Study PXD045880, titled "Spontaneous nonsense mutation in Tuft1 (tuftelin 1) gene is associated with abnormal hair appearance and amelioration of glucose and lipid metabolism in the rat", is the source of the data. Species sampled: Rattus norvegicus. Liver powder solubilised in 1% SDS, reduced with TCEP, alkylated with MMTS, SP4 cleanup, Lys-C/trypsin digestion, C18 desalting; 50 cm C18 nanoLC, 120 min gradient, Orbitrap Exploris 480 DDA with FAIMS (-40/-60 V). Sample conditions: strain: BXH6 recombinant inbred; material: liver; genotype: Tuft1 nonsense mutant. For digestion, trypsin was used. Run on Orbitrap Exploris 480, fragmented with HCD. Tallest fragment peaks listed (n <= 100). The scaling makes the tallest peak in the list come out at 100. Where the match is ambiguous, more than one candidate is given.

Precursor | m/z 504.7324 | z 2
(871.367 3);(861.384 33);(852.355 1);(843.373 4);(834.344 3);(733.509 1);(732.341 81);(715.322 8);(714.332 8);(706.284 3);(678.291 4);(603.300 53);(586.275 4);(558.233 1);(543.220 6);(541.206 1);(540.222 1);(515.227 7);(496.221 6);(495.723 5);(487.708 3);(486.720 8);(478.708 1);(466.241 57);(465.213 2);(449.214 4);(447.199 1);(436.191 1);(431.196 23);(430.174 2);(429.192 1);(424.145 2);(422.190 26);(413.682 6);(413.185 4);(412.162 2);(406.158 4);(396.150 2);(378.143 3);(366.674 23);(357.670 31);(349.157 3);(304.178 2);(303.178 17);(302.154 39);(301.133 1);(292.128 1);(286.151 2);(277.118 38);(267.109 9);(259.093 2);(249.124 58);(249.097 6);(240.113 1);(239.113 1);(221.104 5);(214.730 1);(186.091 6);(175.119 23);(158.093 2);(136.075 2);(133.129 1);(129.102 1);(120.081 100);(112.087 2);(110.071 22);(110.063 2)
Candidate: FEEHYQR
Posterior probability: 99%
Modifications: none
Chemical formula: C45H61N13O14
Mass error: +4.1 ppm
Explained intensity: 92%
Cleavages seen: 6 of 6
Precursor neutral mass: 1007.450 Da
Residues the ladder does not order: none
Matched peaks: 175.119 [y1] | 303.178 [y2] | 466.241 [y3] | 603.300 [y4] | 302.154 [y4^2] | 732.341 [y5] | 366.674 [y5^2] | 861.384 [y6] | 431.196 [y6^2] | 277.118 [b2] | 406.158 [b3] | 543.220 [b4] | 706.284 [b5] | 834.344 [b6] | 158.093 [y1-NH3] | 286.151 [y2-NH3] | 449.214 [y3-NH3] | 586.275 [y4-NH3] | 714.332 [y5-H2O] | 715.322 [y5-NH3] | 357.670 [y5-H2O^2] | 843.373 [y6-H2O] | 422.190 [y6-H2O^2] | 249.124 [a2] | 515.227 [a4] | 678.291 [a5] | 495.723 [precursor-H2O^2] | 496.221 [precursor-NH3^2] | 239.113 [internal EH-CO] | 249.097 [internal EH-H2O] | 259.093 [internal EE] | 267.109 [internal EH] | 292.128 [internal YQ] | 378.143 [internal EEH-H2O] | 396.150 [internal EEH] | 412.162 [internal EHY-H2O] | 430.174 [internal EHY] | 558.233 [internal EHYQ] | 110.071 [H immonium] | 112.087 [R-NH3 immonium] | 120.081 [F immonium] | 136.075 [Y immonium]